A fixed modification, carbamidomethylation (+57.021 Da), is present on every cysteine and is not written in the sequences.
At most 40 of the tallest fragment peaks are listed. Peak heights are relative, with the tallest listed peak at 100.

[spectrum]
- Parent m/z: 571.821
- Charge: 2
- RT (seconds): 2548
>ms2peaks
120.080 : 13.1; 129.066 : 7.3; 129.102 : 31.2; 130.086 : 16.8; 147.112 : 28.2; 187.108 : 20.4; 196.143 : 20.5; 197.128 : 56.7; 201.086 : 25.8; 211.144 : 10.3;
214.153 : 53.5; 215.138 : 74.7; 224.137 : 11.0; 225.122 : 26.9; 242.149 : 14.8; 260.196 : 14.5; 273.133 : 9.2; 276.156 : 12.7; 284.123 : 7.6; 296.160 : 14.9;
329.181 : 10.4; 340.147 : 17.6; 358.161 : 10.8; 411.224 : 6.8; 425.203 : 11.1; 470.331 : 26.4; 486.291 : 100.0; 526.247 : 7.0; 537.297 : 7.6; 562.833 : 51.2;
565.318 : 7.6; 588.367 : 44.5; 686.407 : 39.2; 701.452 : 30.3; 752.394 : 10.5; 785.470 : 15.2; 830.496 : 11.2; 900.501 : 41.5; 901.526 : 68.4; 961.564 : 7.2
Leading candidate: EIDVSIPIEK
Estimated confidence: near certain, 99%
Molecular formula: C51H87N11O18
Calculated monoisotopic mass: 1141.6231 Da
Explained intensity: 42%
Backbone bonds with an ion: 6 of 9
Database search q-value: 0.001
Protein match: Autophagy-related protein 2 (atg-2, Q21480)
Residues: 752-761
Organism: Caenorhabditis elegans
Labelled peaks:
129.102  y1-H2O+
130.086  y1-NH3+
147.112  y1+
215.138  a2+
225.122  b2-H2O+
276.156  y2+
340.147  b3-H2O+
358.161  b3+
486.291  y4+
526.247  b5-H2O+
686.407  y6+
785.470  y7+
900.501  y8+

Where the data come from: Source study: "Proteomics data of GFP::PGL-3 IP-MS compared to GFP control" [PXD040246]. Origin (species): Caenorhabditis elegans. The protease here was trypsin. The mass spectrometer used was Orbitrap Exploris 480, with HCD as the fragmentation method.